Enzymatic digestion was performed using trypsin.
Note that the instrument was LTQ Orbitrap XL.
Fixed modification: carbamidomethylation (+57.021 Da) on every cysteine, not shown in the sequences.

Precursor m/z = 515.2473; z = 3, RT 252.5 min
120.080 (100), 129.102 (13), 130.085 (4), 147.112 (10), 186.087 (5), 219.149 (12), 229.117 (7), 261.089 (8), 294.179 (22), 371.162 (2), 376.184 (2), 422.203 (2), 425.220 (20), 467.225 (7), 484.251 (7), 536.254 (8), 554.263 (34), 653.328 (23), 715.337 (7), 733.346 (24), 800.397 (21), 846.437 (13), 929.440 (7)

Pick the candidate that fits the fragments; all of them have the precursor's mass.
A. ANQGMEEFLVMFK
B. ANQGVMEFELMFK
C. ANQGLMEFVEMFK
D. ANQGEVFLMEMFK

Candidate C: ANQGLMEFVEMFK.

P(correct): 0.99
Identified fragments:
  120.080 immonium F
  554.263 y4
  653.328 y5
  294.179 y2
  800.397 y6
  425.220 y3
  129.102 y1-H2O
  147.112 y1
  261.089 int. ME
  536.254 y4-H2O
  484.251 b5
  229.117 int. VE
  467.225 b5-NH3
  929.440 y7
  186.087 b2
  130.085 y1-NH3
  371.162 b4
  376.184 int. EFV